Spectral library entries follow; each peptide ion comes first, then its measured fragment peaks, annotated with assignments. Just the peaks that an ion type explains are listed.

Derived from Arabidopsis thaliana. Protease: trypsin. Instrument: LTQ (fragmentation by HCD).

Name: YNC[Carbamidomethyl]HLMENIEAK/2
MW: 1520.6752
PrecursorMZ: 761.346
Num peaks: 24
110.071 43 Imm-H
129.102 71 y1-H2O
130.086 30 y1-NH3
133.043 25 Imm-C(cam)
136.075 61 Imm-Y
147.112 73 y1
200.139 18 y2-H2O
218.149 100 y2
278.113 30 b2
329.181 30 y3-H2O
347.191 30 y3
438.140 17 b3
534.262 15 y9-NH3++
542.771 15 y9++
622.791 32 y10++
660.291 14 a5
679.810 18 y11++
688.285 35 b5
703.356 21 y6
752.832 16 precursor-NH3++
834.401 43 y7
947.484 39 y8
1084.546 27 y9
1304.544 16 b10
Probability: 99%